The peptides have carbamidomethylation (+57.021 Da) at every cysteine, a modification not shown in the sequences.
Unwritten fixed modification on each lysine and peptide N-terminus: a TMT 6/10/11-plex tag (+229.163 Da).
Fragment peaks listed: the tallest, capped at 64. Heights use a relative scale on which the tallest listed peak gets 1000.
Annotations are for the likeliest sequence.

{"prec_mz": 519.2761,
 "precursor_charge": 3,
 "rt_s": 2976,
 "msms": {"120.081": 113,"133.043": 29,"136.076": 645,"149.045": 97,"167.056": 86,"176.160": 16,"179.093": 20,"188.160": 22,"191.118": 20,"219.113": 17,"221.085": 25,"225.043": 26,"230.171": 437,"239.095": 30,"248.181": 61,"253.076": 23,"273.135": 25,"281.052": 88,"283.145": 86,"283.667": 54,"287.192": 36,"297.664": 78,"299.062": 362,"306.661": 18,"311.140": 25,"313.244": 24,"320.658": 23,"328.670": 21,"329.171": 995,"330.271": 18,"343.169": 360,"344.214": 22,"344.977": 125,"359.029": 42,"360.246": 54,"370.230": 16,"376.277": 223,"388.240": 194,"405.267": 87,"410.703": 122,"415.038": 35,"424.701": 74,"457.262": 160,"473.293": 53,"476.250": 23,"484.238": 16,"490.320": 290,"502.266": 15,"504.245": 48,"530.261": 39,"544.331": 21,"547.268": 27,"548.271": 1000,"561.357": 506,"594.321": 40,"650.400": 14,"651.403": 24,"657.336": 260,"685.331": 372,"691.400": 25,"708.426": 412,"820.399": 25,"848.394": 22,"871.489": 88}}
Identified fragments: immonium F (120.081); immonium C(cam) (133.043); immonium Y (136.076); int FA-CO (191.118); int FA (219.113); whole tag (230.171); int YF-CO (283.145); b1 (287.192); int YF (311.140); b4^2 (343.169); a2 (360.246); b2-H2O (370.230); y1 (376.277); b2 (388.240); b5^2 (424.701); y2-NH3 (473.293); y2 (490.320); b3-H2O (530.261); y3-NH3 (544.331); b3 (548.271); y3 (561.357); a4 (657.336); b4 (685.331); y4-NH3 (691.400); y4 (708.426); a5 (820.399); b5 (848.394); y5 (871.489)
Rank 1: GTCHYFANK (firm, 99%)
Molecular formula: C64[13C]8H108N16[15N]2O18S; Calculated monoisotopic mass: 1554.8019 Da; Share of listed intensity explained: 65%; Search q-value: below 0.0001; Residues whose order the peaks leave open: none

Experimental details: Source species: Mus musculus. Sample details: material: spinal cord, Triton X-100 insoluble fraction; extract: 0.5% Triton X-100 insoluble fraction. The peptides result from digestion with trypsin. Instrument = Orbitrap Fusion Lumos.